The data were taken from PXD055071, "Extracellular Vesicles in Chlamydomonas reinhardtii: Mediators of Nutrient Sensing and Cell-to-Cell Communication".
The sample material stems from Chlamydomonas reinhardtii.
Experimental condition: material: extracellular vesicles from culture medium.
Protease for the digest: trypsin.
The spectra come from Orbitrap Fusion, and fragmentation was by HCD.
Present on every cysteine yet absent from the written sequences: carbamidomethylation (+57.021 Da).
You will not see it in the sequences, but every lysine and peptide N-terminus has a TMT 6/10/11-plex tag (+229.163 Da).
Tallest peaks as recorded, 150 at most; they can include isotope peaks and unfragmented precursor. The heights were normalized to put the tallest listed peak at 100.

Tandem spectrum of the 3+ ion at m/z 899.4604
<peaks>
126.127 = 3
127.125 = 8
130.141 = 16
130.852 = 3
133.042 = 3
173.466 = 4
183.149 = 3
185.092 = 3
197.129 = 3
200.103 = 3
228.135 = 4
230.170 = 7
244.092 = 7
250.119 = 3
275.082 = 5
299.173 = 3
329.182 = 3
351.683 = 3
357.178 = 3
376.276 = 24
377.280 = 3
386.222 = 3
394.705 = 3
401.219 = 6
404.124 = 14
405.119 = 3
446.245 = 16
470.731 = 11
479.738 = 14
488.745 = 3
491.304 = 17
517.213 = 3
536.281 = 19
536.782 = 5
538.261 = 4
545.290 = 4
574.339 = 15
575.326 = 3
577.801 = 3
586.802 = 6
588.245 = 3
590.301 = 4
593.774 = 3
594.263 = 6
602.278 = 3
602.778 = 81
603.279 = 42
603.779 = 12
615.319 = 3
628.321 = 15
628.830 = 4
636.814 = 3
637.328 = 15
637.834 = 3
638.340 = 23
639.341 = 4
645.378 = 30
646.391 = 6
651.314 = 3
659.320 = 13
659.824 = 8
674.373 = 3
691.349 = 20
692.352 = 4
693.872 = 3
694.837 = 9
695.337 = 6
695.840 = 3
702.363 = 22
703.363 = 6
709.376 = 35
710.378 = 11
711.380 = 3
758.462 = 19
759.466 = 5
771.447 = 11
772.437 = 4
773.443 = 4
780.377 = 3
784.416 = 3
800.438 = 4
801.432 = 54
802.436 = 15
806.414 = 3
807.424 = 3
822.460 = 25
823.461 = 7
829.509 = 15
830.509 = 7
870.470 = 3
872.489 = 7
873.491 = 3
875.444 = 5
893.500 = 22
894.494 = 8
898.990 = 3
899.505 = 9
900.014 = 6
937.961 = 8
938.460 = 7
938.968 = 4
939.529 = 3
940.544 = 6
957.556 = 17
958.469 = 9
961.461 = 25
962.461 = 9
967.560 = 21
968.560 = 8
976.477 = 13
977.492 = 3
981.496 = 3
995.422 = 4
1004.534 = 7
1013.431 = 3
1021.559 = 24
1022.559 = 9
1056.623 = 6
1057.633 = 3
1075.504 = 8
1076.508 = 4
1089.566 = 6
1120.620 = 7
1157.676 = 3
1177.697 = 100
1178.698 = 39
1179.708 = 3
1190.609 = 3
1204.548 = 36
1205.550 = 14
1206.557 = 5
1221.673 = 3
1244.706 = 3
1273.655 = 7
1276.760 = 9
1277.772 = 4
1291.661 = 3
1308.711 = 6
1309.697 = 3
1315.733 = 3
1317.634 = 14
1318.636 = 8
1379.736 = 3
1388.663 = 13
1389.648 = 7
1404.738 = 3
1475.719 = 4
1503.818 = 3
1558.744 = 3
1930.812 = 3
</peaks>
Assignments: 376.276 is y1 +K, 491.304 is y2 +D, 638.340 is y3 +M[+15.9949], 709.376 is y4 +A, 822.460 is y5 +L, 893.500 is y6 +A, 1021.559 is y7 +Q, 1120.620 is y8 +V, 1221.673 is y9 +T, 1308.711 is y10 +S, 1379.736 is y11 +A, 446.245 is b2 +TN[+0.9840], 702.363 is b4 +QQ, 801.432 is b5 +V, 961.461 is b6 +C, 1075.504 is b7 +N, 1204.548 is b8 +E, 1317.634 is b9 +L, 1388.663 is b10 +A, 574.339 is y3-CH4SO, 645.378 is y4-CH4SO, 758.462 is y5-CH4SO, 957.556 is y7-CH4SO, 1004.534 is y7-NH3, 1056.623 is y8-CH4SO, 1157.676 is y9-CH4SO, 1244.706 is y10-CH4SO, 1558.744 is b12-H2O, 674.373 is a4, 299.173 is internal VQA, 329.182 is internal TVQ, 357.178 is internal NEL, 404.124 is internal CNE, 133.042 is imm C(cam), 230.170 is whole tag, 126.127 is reporter, 127.125 is reporter, 130.141 is reporter, 377.280 is y1 13C, 639.341 is y3 13C, 703.363 is b4 13C, 710.378 is y4 13C, 711.380 is y4 13C2, 759.466 is y5-CH4SO 13C, 802.436 is b5 13C, 823.461 is y5 13C, 962.461 is b6 13C, 1022.559 is y7 13C, 1057.633 is y8-CH4SO 13C, 1076.508 is b7 13C, 1205.550 is b8 13C, 1206.557 is b8 13C2, 1318.636 is b9 13C
Assignment: TN[+0.9840]QQVCNELASTVQALAM[+15.9949]DK
Estimated confidence: almost certain
Other contenders: nothing close
Formula: C106[13C]8H192N28[15N]2O40S2
Precursor error: +1.2 ppm
Matched intensity: 45%
Cleavages seen: 17 of 19
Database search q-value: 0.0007
Taxon: Chlamydomonas reinhardtii
Neutral mass: 2695.359 Da